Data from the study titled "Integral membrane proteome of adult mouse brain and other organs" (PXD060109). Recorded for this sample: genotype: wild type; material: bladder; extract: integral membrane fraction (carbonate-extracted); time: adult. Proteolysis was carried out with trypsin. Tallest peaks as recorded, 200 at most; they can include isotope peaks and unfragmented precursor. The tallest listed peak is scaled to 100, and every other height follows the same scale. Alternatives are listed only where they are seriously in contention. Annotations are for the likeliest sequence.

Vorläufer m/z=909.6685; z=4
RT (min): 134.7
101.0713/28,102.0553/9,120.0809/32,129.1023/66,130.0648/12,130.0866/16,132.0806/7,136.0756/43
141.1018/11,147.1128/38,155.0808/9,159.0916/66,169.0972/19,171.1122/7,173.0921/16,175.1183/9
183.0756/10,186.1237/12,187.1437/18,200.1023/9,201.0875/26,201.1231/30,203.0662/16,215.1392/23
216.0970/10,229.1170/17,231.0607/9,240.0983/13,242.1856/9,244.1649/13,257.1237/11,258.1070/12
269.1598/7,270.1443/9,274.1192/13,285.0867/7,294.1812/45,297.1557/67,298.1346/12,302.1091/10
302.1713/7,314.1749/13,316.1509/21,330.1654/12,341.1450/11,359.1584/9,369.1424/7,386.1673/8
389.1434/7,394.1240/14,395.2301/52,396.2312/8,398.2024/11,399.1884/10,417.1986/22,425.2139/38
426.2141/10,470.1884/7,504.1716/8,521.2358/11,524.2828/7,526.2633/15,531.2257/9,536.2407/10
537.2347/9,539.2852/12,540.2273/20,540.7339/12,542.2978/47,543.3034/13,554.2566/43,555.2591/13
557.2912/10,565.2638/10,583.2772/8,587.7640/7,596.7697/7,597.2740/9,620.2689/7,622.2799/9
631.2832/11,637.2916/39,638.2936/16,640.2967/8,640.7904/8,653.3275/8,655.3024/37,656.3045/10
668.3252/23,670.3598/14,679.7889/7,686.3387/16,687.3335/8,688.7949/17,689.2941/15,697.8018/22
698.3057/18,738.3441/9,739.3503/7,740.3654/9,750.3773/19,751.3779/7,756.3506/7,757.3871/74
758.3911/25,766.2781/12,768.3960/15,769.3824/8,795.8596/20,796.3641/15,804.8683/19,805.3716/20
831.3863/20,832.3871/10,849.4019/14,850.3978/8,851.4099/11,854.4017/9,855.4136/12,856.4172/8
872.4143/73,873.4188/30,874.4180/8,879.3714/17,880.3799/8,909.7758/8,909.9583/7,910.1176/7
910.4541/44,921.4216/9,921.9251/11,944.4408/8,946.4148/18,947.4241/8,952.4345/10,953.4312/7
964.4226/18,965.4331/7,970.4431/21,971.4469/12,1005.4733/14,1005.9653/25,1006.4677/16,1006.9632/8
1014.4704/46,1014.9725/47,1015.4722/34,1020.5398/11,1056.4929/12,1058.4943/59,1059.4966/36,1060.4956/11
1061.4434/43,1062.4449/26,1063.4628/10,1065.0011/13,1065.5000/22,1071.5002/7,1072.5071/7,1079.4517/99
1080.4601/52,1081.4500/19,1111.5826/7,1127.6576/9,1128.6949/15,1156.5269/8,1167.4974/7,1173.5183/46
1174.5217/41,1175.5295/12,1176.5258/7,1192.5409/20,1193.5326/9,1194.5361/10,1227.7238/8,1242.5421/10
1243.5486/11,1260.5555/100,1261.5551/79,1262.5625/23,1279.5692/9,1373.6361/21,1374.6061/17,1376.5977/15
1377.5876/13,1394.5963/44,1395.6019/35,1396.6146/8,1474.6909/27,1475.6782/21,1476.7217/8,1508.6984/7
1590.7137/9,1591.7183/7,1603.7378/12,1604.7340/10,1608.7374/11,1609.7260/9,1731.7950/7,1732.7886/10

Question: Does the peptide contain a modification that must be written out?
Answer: No, nothing to report.

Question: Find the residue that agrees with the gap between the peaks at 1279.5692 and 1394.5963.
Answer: The step is 115.0271; aspartate (D) has residue mass 115.0269 and matches it.

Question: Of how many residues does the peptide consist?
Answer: The peptide is 31 residues long.

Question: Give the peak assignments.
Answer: 101.0713 Imm-Q | 102.0553 a1 | 120.0809 Imm-F | 129.1023 y1-H2O | 130.0866 y1-NH3 | 136.0756 Imm-Y | 141.1018 int(PA-CO) | 147.1128 y1 | 159.0916 Imm-W | 169.0972 int(PA) | 173.0921 a2 | 183.0756 b2-H2O | 187.1437 int(LT-CO) | 200.1023 int(AQ) | 201.0875 b2 | 201.1231 int(LS) | 203.0662 int(SD) | 215.1392 int(LT) | 216.0970 int(SQ) | 229.1170 int(DL) | 231.0607 int(DD) | 240.0983 int(QE-H2O) | 242.1856 int(LK) | 257.1237 int(QQ) | 258.1070 int(QE) | 270.1443 b5-H2O^2+ | 294.1812 y2 | 297.1557 int(PAQ) | 302.1713 int(TLS) | 314.1749 b3 | 316.1509 int(DLS) | 330.1654 int(DLT) | 341.1450 int(QET-H2O) | 359.1584 int(QET) | 386.1673 int(QQE) | 389.1434 int(SDW) | 394.1240 int(YDD) | 395.2301 y3 | 396.2312 y3 isotope | 398.2024 int(TPAQ) | 417.1986 int(SDLT) | 425.2139 int(PAQQ) | 426.2141 int(PAQQ) isotope | 504.1716 int(SDWD) | 521.2358 y8-NH3^2+ | 524.2828 y4-H2O | 531.2257 b9-H2O^2+ | 539.2852 b5-H2O | 540.2273 b9^2+ | 540.7339 b9^2+ isotope | 542.2978 y4 | 543.3034 y4 isotope | 554.2566 int(PAQQE) | 555.2591 int(PAQQE) isotope | 557.2912 b5 | 587.7640 b10-H2O^2+ | 596.7697 b10^2+ | 597.2740 b10^2+ isotope | 631.2832 b11-H2O^2+ | 640.2967 b11^2+ | 653.3275 y5-NH3 | 655.3024 int(PAQQET) | 656.3045 int(PAQQET) isotope | 668.3252 b6-H2O | 670.3598 y5 | 686.3387 b6 | 688.7949 b12-H2O^2+ | 689.2941 b12-H2O^2+ isotope | 697.8018 b12^2+ | 698.3057 b12^2+ isotope | 740.3654 y6-NH3 | 757.3871 y6 | 758.3911 y6 isotope | 795.8596 b14-H2O^2+ | 796.3641 b14-H2O^2+ isotope | 804.8683 b14^2+ | 805.3716 b14^2+ isotope | 831.3863 b7-H2O | 832.3871 b7-H2O isotope | 849.4019 b7 | 850.3978 b7 isotope | 854.4017 y7-H2O | 872.4143 y7 | 873.4188 y7 isotope | 874.4180 y7 2nd isotope | 921.4216 y15-H2O^2+ | 921.9251 y15-H2O^2+ isotope | 944.4408 b17-NH3^2+ | 946.4148 b8-H2O | 947.4241 b8-H2O isotope | 964.4226 b8 | 965.4331 b8 isotope | 1005.4733 y17-H2O^2+ | 1005.9653 y17-NH3^2+ | 1006.4677 y17-NH3^2+ isotope | 1006.9632 y17-NH3^2+ 2nd isotope | 1014.4704 y17^2+ | 1014.9725 y17^2+ isotope | 1015.4722 y17^2+ 2nd isotope | 1056.4929 y18-NH3^2+ | 1058.4943 y8 | 1059.4966 y8 isotope | 1060.4956 y8 2nd isotope | 1061.4434 b9-H2O | 1062.4449 b9-H2O isotope | 1065.0011 y18^2+ | 1065.5000 y18^2+ isotope | 1079.4517 b9 | 1080.4601 b9 isotope | 1173.5183 y9 | 1174.5217 y9 isotope | 1175.5295 y9 2nd isotope | 1176.5258 y9 3rd isotope | 1192.5409 b10 | 1242.5421 y10-H2O | 1243.5486 y10-H2O isotope | 1260.5555 y10 | 1261.5551 y10 isotope | 1262.5625 y10 2nd isotope | 1279.5692 b11 | 1373.6361 y11 | 1376.5977 b12-H2O | 1394.5963 b12 | 1395.6019 b12 isotope | 1396.6146 b12 2nd isotope | 1474.6909 y12 | 1590.7137 b14-H2O | 1591.7183 b14-H2O isotope | 1603.7378 y13 | 1604.7340 y13 isotope | 1608.7374 b14 | 1731.7950 y14 | 1732.7886 y14 isotope

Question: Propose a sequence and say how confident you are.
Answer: EALKDEYDDLSDLTPAQQETLSDWDSQFTFK
Match probability: 99%